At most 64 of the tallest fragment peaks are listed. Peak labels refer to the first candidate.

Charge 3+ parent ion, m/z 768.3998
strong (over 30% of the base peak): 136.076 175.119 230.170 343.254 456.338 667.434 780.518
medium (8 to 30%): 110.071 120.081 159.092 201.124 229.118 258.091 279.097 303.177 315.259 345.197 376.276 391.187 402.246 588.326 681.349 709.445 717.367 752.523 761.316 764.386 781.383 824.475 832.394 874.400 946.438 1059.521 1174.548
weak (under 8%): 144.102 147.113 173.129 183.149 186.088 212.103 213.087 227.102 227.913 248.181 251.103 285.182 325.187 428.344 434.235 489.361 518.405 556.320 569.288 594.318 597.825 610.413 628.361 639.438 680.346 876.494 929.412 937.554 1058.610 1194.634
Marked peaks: imm(Y) 136.076, imm(W) 159.092, y1 175.119, internal-DL-CO 201.124, internal-PGG 212.103, internal-DL 229.118, tag ion 230.170, internal-YD-CO 251.103, internal-YD 279.097, y2 303.177, a1 315.259, internal-IPGG 325.187, b1 343.254, y3 402.246, a2 428.344, b2 456.338, y4 588.326, b4 610.413, a5 639.438, b5 667.434, y5 717.367, a6 752.523, b6 780.518, y6 832.394, y7-NH3 929.412, y7 946.438, b8 1058.610, y8 1059.521, y9 1174.548
Putative IDs:
1. [+229.1629]-IIPGGIYDADLNDEWVQR 0.99
Modified residues: a TMT 6/10/11-plex tag on the N-terminus | Formula: C101[13C]4H160N25[15N]O32 | Calculated mass: 2302.1797 Da | Mass error: -0.9 ppm | Explained intensity: 67% | Backbone bonds with an ion: 15 of 17 | Protein: Cystatin-S (CST4, P01036) | Species: Homo sapiens | Precursor neutral mass: 2302.178 Da | Order not fixed by the main ion series: P3-G4, Y7-D8

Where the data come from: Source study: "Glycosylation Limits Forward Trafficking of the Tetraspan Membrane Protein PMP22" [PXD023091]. Sample: Homo sapiens. Recorded for this sample: strain: HEK293; material: cell lysate; treatment: anti-myc co-immunoprecipitation (PMP22 bait); extract: anti-myc immunoprecipitate; method: TMT 6-plex, MudPIT LC-MS/MS. Digestion of the proteins employed trypsin. The data were collected using HCD fragmentation.